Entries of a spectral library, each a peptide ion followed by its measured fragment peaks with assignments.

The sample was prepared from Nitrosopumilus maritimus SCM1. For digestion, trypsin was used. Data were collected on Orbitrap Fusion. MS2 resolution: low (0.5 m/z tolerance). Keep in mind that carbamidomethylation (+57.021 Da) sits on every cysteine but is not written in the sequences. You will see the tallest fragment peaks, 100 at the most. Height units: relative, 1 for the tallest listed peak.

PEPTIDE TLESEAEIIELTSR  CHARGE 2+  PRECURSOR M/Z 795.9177
133.03  0.08 | 136.06  0.11 | 175.08  0.08 = y1 | 183.11  0.10 |
187.20  0.91 = a2 | 191.15  0.20 | 199.14  0.07 | 201.13  0.09 |
215.15  0.58 = b2 | 216.19  0.08 | 217.16  0.08 | 219.15  0.26 |
229.13  0.07 | 242.21  0.09 | 243.12  0.09 | 246.16  1.00 |
247.15  0.08 | 258.17  0.17 | 259.17  0.09 | 262.18  0.10 = y2 |
263.15  0.08 | 274.13  0.18 | 276.14  0.10 | 310.24  0.09 |
328.13  0.09 | 344.19  0.19 = b3 | 346.21  0.08 = y3-NH3 | 361.21  0.09 |
363.28  0.15 = y3 | 399.18  0.10 | 413.24  0.09 = b4-H2O | 417.23  0.07 |
431.26  0.08 = b4 | 474.31  0.08 | 476.34  0.24 = y4 | 484.33  0.08 |
524.32  0.14 | 528.27  0.07 | 542.29  0.08 = b5-H2O | 544.30  0.07 |
560.34  0.08 = b5 | 605.40  0.38 = y5 | 606.32  0.08 = y5 isotope | 678.43  0.07 |
718.49  0.67 = y6 | 719.46  0.13 = y6 isotope | 723.48  0.12 | 723.97  0.12 |
742.34  0.13 = b7-H2O | 755.43  0.15 | 755.95  0.18 | 760.35  0.08 = b7 |
831.58  0.49 = y7 | 832.60  0.13 = y7 isotope | 840.56  0.10 | 841.60  0.08 |
855.48  0.07 = b8-H2O | 859.97  0.09 | 860.52  0.09 | 892.01  0.10 |
892.47  0.11 | 896.06  0.07 | 897.66  0.22 | 898.60  0.24 |
899.60  0.11 | 923.58  0.21 | 924.04  0.10 | 924.50  0.10 |
927.50  0.10 | 956.03  0.10 | 956.49  0.12 | 957.01  0.09 |
960.64  0.55 = y8 | 961.60  0.20 = y8 isotope | 1010.57  0.31 | 1011.65  0.07 |
1013.55  0.10 | 1014.04  0.16 | 1025.06  0.36 | 1025.56  0.41 |
1026.03  0.12 | 1031.62  0.75 = y9 | 1032.60  0.30 = y9 isotope | 1057.07  0.37 |
1057.58  0.48 | 1058.05  0.19 | 1111.62  0.28 | 1129.70  0.10 |
1160.67  0.29 = y10 | 1161.63  0.13 = y10 isotope | 1193.67  0.08 | 1226.64  0.22 |
1247.67  0.69 = y11 | 1248.72  0.41 = y11 isotope | 1353.76  0.08 | 1358.71  0.12 = y12-H2O |
1373.69  0.21 | 1376.76  0.63 = y12 | 1377.73  0.27 = y12 isotope | 1509.93  0.06
Certainty: near certain, 99%

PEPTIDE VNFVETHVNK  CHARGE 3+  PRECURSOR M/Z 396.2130
110.06  0.20 = Imm-H | 120.11  1.00 = Imm-F | 121.07  0.08 | 127.12  0.07 |
129.13  0.20 = y1-H2O | 130.11  0.18 | 136.06  0.04 | 147.12  0.16 = y1 |
169.14  0.26 | 175.05  0.08 | 186.15  0.12 = a2 | 189.13  0.04 |
197.08  0.18 = b2-NH3 | 198.07  0.04 | 201.12  0.10 | 209.17  0.06 |
214.11  0.24 = b2 | 215.12  0.05 | 217.10  0.22 | 218.17  0.10 |
219.20  0.54 | 220.17  0.10 | 226.15  0.06 | 229.14  0.12 |
234.14  0.71 | 235.17  0.14 | 237.13  0.12 | 239.10  0.17 |
243.16  0.05 | 244.15  0.06 = y2-NH3 | 245.12  0.31 | 247.14  0.11 |
249.23  0.06 | 261.19  0.24 = y2 | 262.14  0.20 | 263.12  0.06 |
299.17  0.10 | 299.70  0.09 = y5++ | 300.16  0.04 | 316.23  0.31 |
324.16  0.06 | 327.19  0.05 | 331.26  0.07 | 332.21  0.04 |
333.19  0.05 = a3 | 338.23  0.17 | 343.22  0.05 | 344.19  0.10 = b3-NH3 |
350.14  0.24 | 351.22  0.09 | 352.05  0.09 | 355.21  0.18 |
355.72  0.06 | 360.22  0.27 = y3 | 361.20  0.17 | 362.19  0.04 |
364.23  0.10 = y6++ | 368.20  0.35 | 369.21  0.10 | 413.77  0.07 = y7++ |
414.25  0.06 | 421.25  0.07 | 439.23  0.11 | 449.23  0.13 |
452.29  0.06 | 460.26  0.05 = b4 | 467.29  0.34 | 468.23  0.13 |
487.31  0.05 = y8++ | 497.30  0.24 = y4 | 498.35  0.06 = y4 isotope | 538.40  0.07 |
539.35  0.04 | 563.25  0.05 | 564.28  0.06 | 566.32  0.15 |
567.34  0.04 | 581.35  0.11 = y5-NH3 | 582.28  0.05 = y5-NH3 isotope | 598.40  0.40 = y5 |
599.31  0.17 = y5 isotope | 691.35  0.05 | 692.33  0.05 | 693.33  0.05 |
709.40  0.23 = y6-H2O | 710.40  0.17 | 711.37  0.07 | 727.40  0.70 = y6 |
727.84  0.06 | 728.42  0.35 | 729.37  0.07 | 737.38  0.04 |
808.47  0.05 | 809.45  0.06 | 810.42  0.04 | 826.44  0.34 = y7 |
827.49  0.21 | 828.51  0.04 | 836.45  0.04 | 837.44  0.04
Certainty: near certain, 99%

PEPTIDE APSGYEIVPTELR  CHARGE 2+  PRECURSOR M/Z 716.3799
129.15  0.05 | 136.11  0.13 = Imm-Y | 137.01  0.04 | 141.06  0.15 = a2 |
147.00  0.03 | 157.15  0.04 = y1-H2O | 169.11  0.17 = b2 | 175.08  0.03 = y1 |
183.17  0.07 | 185.10  0.06 | 187.07  0.05 | 201.17  0.06 |
211.11  0.04 | 226.06  0.03 | 234.09  0.04 | 238.19  0.06 = b3-H2O |
242.16  0.06 | 244.11  0.04 | 251.07  0.04 | 256.15  0.08 = b3 |
275.12  0.05 | 288.19  0.14 = y2 | 295.18  0.03 = b4-H2O | 313.13  0.08 = b4 |
344.14  0.03 | 369.19  0.05 | 377.25  0.07 | 378.16  0.03 |
405.26  0.05 | 406.21  0.05 | 419.19  0.03 | 437.24  0.03 |
448.23  0.19 = a5 | 449.29  0.04 | 476.23  0.10 = b5 | 477.27  0.03 = b5 isotope |
488.27  0.03 | 518.34  0.05 = y4 | 534.27  0.12 | 560.35  0.03 = y9++ |
565.23  0.03 | 577.35  0.04 = a6 | 587.25  0.04 = b6-H2O | 598.39  0.05 = y5-NH3 |
605.30  0.14 = b6 | 605.94  0.04 | 606.51  0.03 | 615.40  1.00 = y5 |
616.40  0.18 = y5 isotope | 629.31  0.03 | 643.37  0.06 | 644.39  0.09 |
645.42  0.03 | 647.30  0.07 | 673.03  0.03 | 679.38  0.06 |
680.88  0.20 = y12++ | 681.43  0.21 | 690.40  0.06 = a7 | 700.32  0.03 = b7-H2O |
707.39  0.05 | 707.92  0.07 | 719.37  0.08 | 746.30  0.04 |
755.47  0.04 | 789.50  0.04 = a8 | 799.46  0.04 = b8-H2O | 817.45  0.11 = b8 |
818.45  0.03 = b8 isotope | 827.54  0.34 = y7 | 828.49  0.14 = y7 isotope | 828.87  0.03 |
869.46  0.04 | 870.45  0.04 | 871.26  0.03 | 873.55  0.03 |
874.57  0.09 | 875.51  0.05 | 876.49  0.04 | 888.56  0.03 |
912.45  0.07 | 912.99  0.10 | 913.49  0.04 | 956.61  0.47 = y8 |
957.61  0.20 = y8 isotope | 969.00  0.03 | 969.57  0.03 | 989.59  0.03 |
1090.51  0.04 | 1119.68  0.16 = y9 | 1120.70  0.09 = y9 isotope | 1173.65  0.05 |
1174.65  0.04 | 1176.67  0.33 = y10 | 1177.70  0.12 = y10 isotope | 1203.72  0.03 |
1245.67  0.03 = y11-H2O | 1263.69  0.45 = y11 | 1264.77  0.29 = y11 isotope | 1274.70  0.03
Certainty: near certain, 99%

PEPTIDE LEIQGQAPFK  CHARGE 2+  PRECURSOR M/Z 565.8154
129.13  0.11 = y1-H2O | 130.13  0.05 | 131.17  0.08 | 136.05  0.06 |
147.08  0.10 = y1 | 157.14  0.03 | 169.08  0.02 | 183.18  0.03 |
185.16  0.13 | 186.15  0.08 | 197.15  0.06 | 211.20  0.03 |
213.12  0.05 | 214.17  0.03 | 215.21  0.73 = a2 | 216.09  0.07 |
217.21  0.04 | 225.14  0.08 = b2-H2O | 242.17  0.16 | 243.14  1.00 = b2 |
244.14  0.09 | 245.19  0.05 | 257.12  0.03 | 258.16  0.03 |
294.17  0.04 = y2 | 297.17  0.05 | 314.18  0.04 | 316.19  0.02 |
353.24  0.03 | 356.24  0.08 = b3 | 368.20  0.05 | 373.27  0.09 = y3-H2O |
379.19  0.08 | 379.69  0.08 | 385.22  0.03 | 388.19  0.05 |
388.65  0.02 | 390.24  0.04 | 391.28  0.50 = y3 | 392.28  0.10 = y3 isotope |
399.26  0.03 | 427.25  0.04 | 429.31  0.03 | 436.24  0.03 |
436.76  0.02 | 444.80  0.08 = y8++ | 445.26  0.07 | 452.83  0.06 |
453.33  0.04 | 462.31  0.23 = y4 | 463.32  0.10 | 480.30  0.02 |
486.29  0.02 | 488.33  0.02 | 489.27  0.02 | 490.37  0.03 |
498.33  0.02 | 556.32  0.04 | 556.84  0.05 | 557.27  0.05 |
573.34  0.04 = y5-NH3 | 578.33  0.03 | 590.36  0.04 = y5 | 595.37  0.03 |
602.38  0.03 | 603.46  0.02 | 630.39  0.03 = y6-NH3 | 631.36  0.03 |
643.87  0.03 | 647.42  0.90 = y6 | 648.38  0.27 = y6 isotope | 668.25  0.03 |
691.42  0.03 | 692.36  0.03 | 694.42  0.05 | 721.40  0.02 |
742.50  0.03 | 743.56  0.03 | 744.88  0.03 | 757.41  0.10 = y7-H2O |
758.48  0.44 | 759.43  0.19 | 762.47  0.03 | 775.47  0.56 = y7 |
776.44  0.20 = y7 isotope | 859.52  0.02 | 888.53  0.68 = y8 | 889.54  0.37 = y8 isotope |
904.56  0.06 | 916.57  0.05 | 917.58  0.12 | 918.54  0.05 |
931.56  0.03 | 975.55  0.02 | 999.60  0.05 = y9-H2O | 1000.56  0.04 |
1001.53  0.02 | 1016.66  0.03 | 1017.59  0.17 = y9 | 1018.57  0.12 = y9 isotope
Certainty: near certain, 99%

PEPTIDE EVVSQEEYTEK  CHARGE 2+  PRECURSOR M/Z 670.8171
129.09  0.11 = y1-H2O | 130.09  0.06 | 136.14  0.03 = Imm-Y | 147.09  0.09 = y1 |
159.04  0.05 | 171.16  0.04 | 175.04  0.04 | 181.07  0.04 |
183.13  0.15 | 187.12  0.12 | 199.00  0.04 | 201.18  0.66 = a2 |
202.07  0.05 | 211.10  0.15 = b2-H2O | 212.04  0.03 | 213.11  0.04 |
216.09  0.12 | 229.11  0.48 = b2 | 230.11  0.06 | 240.11  0.06 |
243.98  0.04 | 258.10  0.07 | 259.17  0.04 | 272.23  0.03 |
276.17  0.04 = y2 | 282.23  0.11 | 284.10  0.04 | 297.19  0.05 |
310.22  0.12 = b3-H2O | 328.21  0.10 = b3 | 345.09  0.03 | 377.24  0.17 = y3 |
379.18  0.06 | 397.08  0.05 | 397.42  0.03 | 426.26  0.07 |
454.71  0.08 = y7-H2O++ | 455.18  0.05 | 457.17  0.05 | 464.16  0.03 |
468.19  0.04 | 474.16  0.05 | 489.70  0.04 | 498.77  0.11 |
507.24  0.06 | 507.88  0.05 | 517.26  0.03 | 522.32  0.03 = y4-H2O |
531.04  0.05 | 540.29  0.16 = y4 | 541.32  0.05 = y4 isotope | 548.17  0.05 |
556.77  0.04 | 557.30  0.04 | 571.19  0.03 | 573.34  0.04 |
574.12  0.04 | 581.31  0.04 | 591.30  0.03 | 593.76  0.04 |
600.19  0.03 | 604.34  0.09 | 605.33  0.04 | 606.40  0.05 |
634.47  0.03 | 637.18  0.05 | 638.19  0.04 | 640.27  0.04 |
648.82  0.04 | 652.36  0.05 | 653.39  0.07 | 654.37  0.06 |
661.32  0.06 | 661.86  0.09 = precursor-H2O++ | 662.29  0.05 | 762.32  0.05 |
780.35  0.06 = y6-H2O | 798.41  0.33 = y6 | 799.42  0.15 = y6 isotope | 811.68  0.03 |
841.87  0.03 | 846.33  0.04 | 890.39  0.05 | 908.41  0.06 = y7-H2O |
909.39  0.15 = y7-NH3 | 910.47  0.04 = y7-NH3 isotope | 926.47  0.18 = y7 | 927.49  0.14 |
953.39  0.04 | 978.45  0.04 | 995.47  0.08 = y8-H2O | 996.45  0.10 = y8-NH3 |
1013.47  1.00 = y8 | 1014.00  0.05 | 1014.51  0.39 | 1014.97  0.03 |
1095.54  0.04 = y9-NH3 | 1112.53  0.59 = y9 | 1113.56  0.34 = y9 isotope | 1159.71  0.04
Certainty: near certain, 99%

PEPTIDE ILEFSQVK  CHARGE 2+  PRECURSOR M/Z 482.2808
101.10  0.06 | 120.13  0.15 = Imm-F | 129.15  0.16 = y1-H2O | 130.14  0.11 |
132.10  0.06 | 141.11  0.06 | 143.10  0.06 | 147.14  0.17 = y1 |
183.12  0.23 | 184.15  0.08 | 187.08  0.05 | 199.24  0.93 = a2 |
200.16  0.35 | 201.13  0.12 | 211.11  0.17 | 212.14  0.09 |
215.15  0.13 | 216.12  0.13 | 219.18  0.09 | 226.19  0.05 |
227.20  0.32 = b2 | 228.17  0.82 = y2-H2O | 229.12  0.26 | 230.16  0.05 |
240.15  0.07 | 243.19  0.09 | 246.17  0.09 = y2 | 247.17  0.11 |
248.13  0.05 | 249.13  0.06 | 258.18  0.17 | 259.11  0.07 |
276.20  0.19 | 277.18  0.08 | 296.24  0.14 | 297.22  0.11 |
344.16  0.05 | 345.17  0.09 | 346.21  0.12 | 347.18  0.06 |
356.28  0.10 = b3 | 357.25  0.04 | 360.19  0.09 | 361.19  0.07 |
363.17  0.09 | 375.29  0.20 | 376.26  0.11 | 379.32  0.10 |
380.25  0.07 | 381.10  0.05 | 408.23  0.05 | 408.71  0.05 |
443.27  0.05 = y4-H2O | 444.34  0.10 | 457.21  0.06 | 458.20  0.05 |
461.34  0.17 = y4 | 462.18  0.06 = y4 isotope | 465.23  0.05 | 474.24  0.17 |
475.27  0.12 | 476.25  0.11 | 478.28  0.05 | 490.34  0.28 |
491.34  0.21 | 492.27  0.12 | 546.32  0.05 | 573.32  0.05 |
574.35  0.08 | 575.35  0.05 | 591.38  0.09 = y5-NH3 | 607.29  0.06 |
608.39  0.39 = y5 | 609.36  0.13 = y5 isotope | 621.36  0.30 | 622.33  0.53 |
623.35  0.17 | 624.31  0.09 | 644.39  0.06 | 645.40  0.06 |
715.52  0.07 | 716.46  0.15 | 717.50  0.06 | 719.41  0.15 = y6-H2O |
720.46  0.16 | 721.47  0.04 | 734.41  0.20 | 735.46  0.61 |
736.35  0.27 | 737.46  1.00 = y6 | 738.44  0.52 = y6 isotope | 745.52  0.05 |
831.49  0.07 | 832.42  0.32 | 833.44  0.14 | 834.43  0.05 |
848.49  0.13 | 849.48  0.78 | 850.50  0.76 = y7 | 851.48  0.38 = y7 isotope
Certainty: near certain, 99%